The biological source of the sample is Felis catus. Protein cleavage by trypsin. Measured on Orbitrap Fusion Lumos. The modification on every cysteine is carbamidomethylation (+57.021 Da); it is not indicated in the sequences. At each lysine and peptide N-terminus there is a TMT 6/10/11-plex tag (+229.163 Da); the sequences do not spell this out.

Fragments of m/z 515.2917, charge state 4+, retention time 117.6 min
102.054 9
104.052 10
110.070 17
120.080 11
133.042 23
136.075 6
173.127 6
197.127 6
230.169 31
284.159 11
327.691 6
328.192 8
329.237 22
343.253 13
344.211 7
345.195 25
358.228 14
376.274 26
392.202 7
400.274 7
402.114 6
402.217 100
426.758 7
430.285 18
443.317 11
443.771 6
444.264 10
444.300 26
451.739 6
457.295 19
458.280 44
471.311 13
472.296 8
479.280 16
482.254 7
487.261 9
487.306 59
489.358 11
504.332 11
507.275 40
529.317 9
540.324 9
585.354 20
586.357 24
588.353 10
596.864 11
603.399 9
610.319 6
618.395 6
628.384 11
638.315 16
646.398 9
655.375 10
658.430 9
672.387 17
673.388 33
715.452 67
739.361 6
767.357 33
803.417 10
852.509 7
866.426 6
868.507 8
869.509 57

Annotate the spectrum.
102.054 (immonium E), 104.052 (immonium M), 110.070 (immonium H), 136.075 (immonium Y), 230.169 (cleaved tag), 344.211 (b2), 358.228 (y4(2+)), 376.274 (y1), 426.758 (y5(2+)), 479.280 (a3), 489.358 (y2), 507.275 (b3), 540.324 (y7(2+)), 588.353 (y8-NH3(2+)), 596.864 (y8(2+)), 610.319 (a4), 618.395 (y3), 638.315 (b4), 646.398 (y9(2+)), 715.452 (y4), 739.361 (a5), 767.357 (b5), 852.509 (y5), 866.426 (b6)

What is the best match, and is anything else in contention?
GGYMEVINLHPEIK
Match confidence: secure
Not ruled out: none

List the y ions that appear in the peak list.
y1, y2, y3, y4, y5, y7, y8 and y9.